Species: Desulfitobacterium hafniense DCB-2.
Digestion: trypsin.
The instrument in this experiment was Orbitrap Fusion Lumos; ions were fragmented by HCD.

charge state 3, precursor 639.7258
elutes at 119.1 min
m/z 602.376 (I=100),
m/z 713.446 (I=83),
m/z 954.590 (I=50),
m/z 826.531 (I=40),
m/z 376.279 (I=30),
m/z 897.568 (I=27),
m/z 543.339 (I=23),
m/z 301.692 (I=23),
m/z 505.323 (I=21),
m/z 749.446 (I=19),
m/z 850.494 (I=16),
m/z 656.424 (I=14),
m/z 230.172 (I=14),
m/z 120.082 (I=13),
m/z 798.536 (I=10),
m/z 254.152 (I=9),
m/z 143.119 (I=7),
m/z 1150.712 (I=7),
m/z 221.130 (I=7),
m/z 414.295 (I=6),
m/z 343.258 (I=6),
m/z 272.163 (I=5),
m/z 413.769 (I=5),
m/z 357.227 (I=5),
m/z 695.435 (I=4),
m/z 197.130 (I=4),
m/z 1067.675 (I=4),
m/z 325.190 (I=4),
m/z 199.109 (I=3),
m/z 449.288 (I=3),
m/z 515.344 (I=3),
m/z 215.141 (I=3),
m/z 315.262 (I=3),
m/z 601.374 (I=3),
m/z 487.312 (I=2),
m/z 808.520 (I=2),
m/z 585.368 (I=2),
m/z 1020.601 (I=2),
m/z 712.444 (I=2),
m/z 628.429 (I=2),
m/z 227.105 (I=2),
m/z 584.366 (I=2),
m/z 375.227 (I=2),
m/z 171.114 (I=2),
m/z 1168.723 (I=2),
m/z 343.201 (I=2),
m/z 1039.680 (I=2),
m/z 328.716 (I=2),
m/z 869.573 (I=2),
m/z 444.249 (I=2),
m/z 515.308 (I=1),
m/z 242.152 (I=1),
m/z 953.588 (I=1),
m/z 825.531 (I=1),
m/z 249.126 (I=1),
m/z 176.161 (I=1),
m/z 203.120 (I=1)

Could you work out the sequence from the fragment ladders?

The precursor ion (m/z 639.7258, charge 3+) has a neutral mass of 1916.156 Da.

y series (read from the C-terminus; start 19.018, water plus a proton):
y1 376.279: +357.261 = K(+229.16)
y2 505.323: +129.044 = E
y3 602.376: +97.053 = P
y4 749.446: +147.070 = F
y5 850.494: +101.048 = T
y7 1020.601: +170.107 = possibly A + V, or G + L/I (order not shown)
Mass difference, last y ion to MH+: 896.56 = unidentified residues

b series read N-terminus first; origin at a proton (1.007):
b1 343.258: +342.251 = L/I with the terminal +229.16
b2 414.295: +71.037 = A
b3 543.339: +129.044 = E
b4 656.424: +113.085 = L/I
b5 713.446: +57.022 = G
b6 826.531: +113.085 = L/I
b7 897.568: +71.037 = A
b8 954.590: +57.022 = G
b9 1067.675: +113.085 = L/I
b10 1168.723: +101.048 = T

The matched peptide is [+229.1629]-LAELGLAGITFPEK[+229.1629], calculated mass 1916.139 Da. Note that the steps do not separate L from I.

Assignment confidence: very strong
Peak assignments:
120.08 F immonium
143.12 LG-CO internal
171.11 LG internal
197.13 IT-H2O internal
199.11 PE-CO internal
215.14 IT internal
221.13 TF-CO internal
227.11 PE internal
230.17 cleaved tag
242.15 GLA internal
249.13 TF internal
254.15 GIT-H2O internal
272.16 GIT internal
301.69 y3++
315.26 a1
343.20 AGIT internal
343.26 b1
375.23 y4++
376.28 y1
414.30 b2
487.31 y2-H2O
505.32 y2
515.34 a3
543.34 b3
584.37 y3-H2O
602.38 y3
628.43 a4
656.42 b4
695.44 b5-H2O
713.45 b5
749.45 y4
798.54 a6
808.52 b6-H2O
826.53 b6
850.49 y5
869.57 a7
897.57 b7
954.59 b8
1020.60 y7
1039.68 a9
1067.68 b9
1150.71 b10-H2O
1168.72 b10